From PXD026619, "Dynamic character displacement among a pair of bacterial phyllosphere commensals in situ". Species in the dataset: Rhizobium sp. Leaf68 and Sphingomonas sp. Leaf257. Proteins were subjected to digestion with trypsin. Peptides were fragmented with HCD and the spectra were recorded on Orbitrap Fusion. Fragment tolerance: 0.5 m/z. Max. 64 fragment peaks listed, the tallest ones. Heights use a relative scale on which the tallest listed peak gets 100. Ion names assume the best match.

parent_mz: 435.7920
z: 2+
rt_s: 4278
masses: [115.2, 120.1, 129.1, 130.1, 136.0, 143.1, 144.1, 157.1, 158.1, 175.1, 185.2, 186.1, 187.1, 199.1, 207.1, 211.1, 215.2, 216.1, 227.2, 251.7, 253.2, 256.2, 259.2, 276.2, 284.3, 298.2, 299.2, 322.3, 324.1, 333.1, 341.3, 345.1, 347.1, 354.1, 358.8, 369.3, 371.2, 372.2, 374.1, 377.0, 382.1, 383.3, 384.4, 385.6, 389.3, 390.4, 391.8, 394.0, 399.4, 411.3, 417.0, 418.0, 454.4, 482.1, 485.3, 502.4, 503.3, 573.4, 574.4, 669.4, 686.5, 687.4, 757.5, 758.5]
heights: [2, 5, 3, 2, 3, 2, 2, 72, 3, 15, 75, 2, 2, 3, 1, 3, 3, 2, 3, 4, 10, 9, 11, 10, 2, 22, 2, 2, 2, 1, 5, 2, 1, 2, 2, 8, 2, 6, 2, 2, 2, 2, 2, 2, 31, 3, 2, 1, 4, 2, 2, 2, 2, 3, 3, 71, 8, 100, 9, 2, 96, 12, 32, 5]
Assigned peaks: 157.1 a2 | 175.1 y1 | 185.2 b2 | 251.7 y4++ | 259.2 y2-NH3 | 276.2 y2 | 298.2 b3 | 341.3 a4 | 369.3 b4 | 372.2 y3-NH3 | 389.3 y3 | 390.4 y3 M+1 | 485.3 y4-NH3 | 502.4 y4 | 503.3 y4 M+1 | 573.4 y5 | 574.4 y5 M+1 | 686.5 y6 | 687.4 y6 M+1 | 757.5 y7 | 758.5 y7 M+1
Putative IDs:
- LALALITR (prob. 99%)
Elemental formula: C40H75N11O10 | Theoretical neutral mass: 869.5698 Da | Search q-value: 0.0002 | Residues whose order the peaks leave open: none